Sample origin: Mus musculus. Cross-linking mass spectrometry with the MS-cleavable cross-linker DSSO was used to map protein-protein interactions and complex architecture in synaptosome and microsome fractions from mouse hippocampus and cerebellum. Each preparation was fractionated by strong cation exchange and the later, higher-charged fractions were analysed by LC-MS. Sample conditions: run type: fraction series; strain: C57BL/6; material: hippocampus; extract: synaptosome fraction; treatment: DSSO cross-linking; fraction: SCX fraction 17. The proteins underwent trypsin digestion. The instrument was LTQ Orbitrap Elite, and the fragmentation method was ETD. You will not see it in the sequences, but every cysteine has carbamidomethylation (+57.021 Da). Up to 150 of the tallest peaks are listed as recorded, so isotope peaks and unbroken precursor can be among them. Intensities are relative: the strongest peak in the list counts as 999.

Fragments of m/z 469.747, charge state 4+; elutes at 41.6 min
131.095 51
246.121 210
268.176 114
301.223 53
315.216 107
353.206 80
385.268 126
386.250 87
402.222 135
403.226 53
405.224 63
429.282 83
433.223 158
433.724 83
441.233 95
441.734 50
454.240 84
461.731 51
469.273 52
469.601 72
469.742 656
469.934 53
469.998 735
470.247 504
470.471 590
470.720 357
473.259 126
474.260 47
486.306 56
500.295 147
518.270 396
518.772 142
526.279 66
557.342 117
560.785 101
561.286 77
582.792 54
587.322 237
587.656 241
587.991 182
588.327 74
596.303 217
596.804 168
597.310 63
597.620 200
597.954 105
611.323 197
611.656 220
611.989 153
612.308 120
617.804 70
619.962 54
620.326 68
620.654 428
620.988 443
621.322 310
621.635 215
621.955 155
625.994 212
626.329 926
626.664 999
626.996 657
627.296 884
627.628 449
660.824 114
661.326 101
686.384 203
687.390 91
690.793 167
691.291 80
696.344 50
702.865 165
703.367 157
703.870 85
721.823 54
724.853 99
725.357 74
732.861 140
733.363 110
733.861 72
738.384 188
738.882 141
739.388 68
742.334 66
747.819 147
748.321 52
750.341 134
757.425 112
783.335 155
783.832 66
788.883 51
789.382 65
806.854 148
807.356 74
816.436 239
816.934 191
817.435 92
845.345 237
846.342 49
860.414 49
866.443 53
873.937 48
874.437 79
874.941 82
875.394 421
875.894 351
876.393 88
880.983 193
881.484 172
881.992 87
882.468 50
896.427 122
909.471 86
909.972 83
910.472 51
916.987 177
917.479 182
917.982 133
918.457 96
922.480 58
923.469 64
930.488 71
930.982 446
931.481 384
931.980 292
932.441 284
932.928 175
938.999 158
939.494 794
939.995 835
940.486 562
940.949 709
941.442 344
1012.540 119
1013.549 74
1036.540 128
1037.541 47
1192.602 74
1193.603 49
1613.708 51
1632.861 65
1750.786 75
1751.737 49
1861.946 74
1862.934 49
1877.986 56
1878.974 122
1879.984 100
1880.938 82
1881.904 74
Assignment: IAVQGAEATPGTPGHARKD (99%)
Calculated monoisotopic mass: 1874.9599 Da; Backbone bonds with an ion: 13 of 18; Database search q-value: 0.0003; Protein match: Microtubule-associated serine/threonine-protein kinase 3 (Mast3, Q3U214); Residues: 1303-1321; Protein's organism: Mus musculus; Precursor neutral mass: 1874.959 Da; Residues the ladder does not order: A2-V3, T9-P10, T12-H15
Ion assignments:
z2+ 246.121
c3+ 301.223
z3+ 402.222
z3+ isotope 403.226
c4+ 429.282
z8++ 433.223
z8++ isotope 433.724
z9++ 461.731
z4+ 473.259
z4+ isotope 474.260
c5+ 486.306
c6+ 557.342
z11++ 560.785
z11++ isotope 561.286
c18+++ 587.322
c18+++ isotope 587.656
c18+++ 2nd isotope 587.991
c18+++ 3rd isotope 588.327
z12++ 596.303
z12++ isotope 596.804
z12++ 2nd isotope 597.310
z5+H+ 611.323
parent+++ 625.994
z13++ 660.824
z13++ isotope 661.326
c7+ 686.384
c7+ isotope 687.390
z14++ 696.344
c15++ 702.865
c15++ isotope 703.367
c15++ 2nd isotope 703.870
z15++ 724.853
z15++ isotope 725.357
c16++ 738.384
c16++ isotope 738.882
c16++ 2nd isotope 739.388
c8+ 757.425
z16++ 788.883
z16++ isotope 789.382
c17++ 816.436
c17++ isotope 816.934
c17++ 2nd isotope 817.435
z8+H+ 866.443
z18++ 873.937
z18++ isotope 874.437
z18++ 2nd isotope 874.941
z9+H+ 923.469
c11+ 1012.540
c11+ isotope 1013.549
z12+H+ 1192.602
z12+H+ isotope 1193.603